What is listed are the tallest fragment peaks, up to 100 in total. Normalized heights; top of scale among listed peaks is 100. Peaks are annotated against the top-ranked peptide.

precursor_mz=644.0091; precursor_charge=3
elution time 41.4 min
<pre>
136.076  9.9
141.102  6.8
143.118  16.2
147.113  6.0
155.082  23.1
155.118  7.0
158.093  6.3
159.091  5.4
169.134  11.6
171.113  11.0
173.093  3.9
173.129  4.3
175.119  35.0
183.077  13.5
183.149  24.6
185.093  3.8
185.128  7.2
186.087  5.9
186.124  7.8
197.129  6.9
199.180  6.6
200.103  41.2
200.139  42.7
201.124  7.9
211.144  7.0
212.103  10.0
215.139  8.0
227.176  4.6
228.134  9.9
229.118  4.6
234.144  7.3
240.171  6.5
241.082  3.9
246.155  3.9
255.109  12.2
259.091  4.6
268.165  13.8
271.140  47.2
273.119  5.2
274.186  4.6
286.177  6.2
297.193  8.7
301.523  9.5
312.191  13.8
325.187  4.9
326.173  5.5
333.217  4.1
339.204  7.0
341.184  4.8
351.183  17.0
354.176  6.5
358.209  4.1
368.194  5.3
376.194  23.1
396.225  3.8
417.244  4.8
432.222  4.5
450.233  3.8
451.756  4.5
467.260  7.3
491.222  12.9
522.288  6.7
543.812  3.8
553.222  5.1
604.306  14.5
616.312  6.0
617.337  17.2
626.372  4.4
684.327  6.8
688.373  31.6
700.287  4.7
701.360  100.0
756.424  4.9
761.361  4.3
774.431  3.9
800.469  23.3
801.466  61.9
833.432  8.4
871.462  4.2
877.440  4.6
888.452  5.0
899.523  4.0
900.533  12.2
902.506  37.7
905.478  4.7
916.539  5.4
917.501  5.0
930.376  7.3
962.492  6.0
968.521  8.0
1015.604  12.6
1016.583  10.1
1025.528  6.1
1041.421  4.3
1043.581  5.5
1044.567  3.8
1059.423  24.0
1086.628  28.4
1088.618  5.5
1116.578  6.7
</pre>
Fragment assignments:
701.360	y6
175.119	y1
376.194	y3
351.183	y6++
604.306	y5
268.165	internal-PGI
491.222	y4
212.103	internal-GPG
968.521	y9
684.327	y6-NH3
1116.578	b11
158.093	y1-NH3
286.177	internal-ATL
962.492	b9
326.173	internal-PLD
888.452	b8-NH3
325.187	internal-GPGI
756.424	b7-H2O
341.184	b3-NH3
905.478	b8
871.462	y8
358.209	b3
774.431	b7
Likeliest peptide: K[Carbamidomethyl]ATLTTTMGPGIPLDSNR - 55%; else [Carbamidomethyl]-KATLTTTMGPGIPLDSNR - 20%
Same sequence; the site is what is uncertain.

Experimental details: Sample source (organism): Streptomyces peucetius subsp. caesius. Proteolytic enzyme: trypsin. The instrument in this experiment was Q Exactive HF; ions were fragmented by HCD.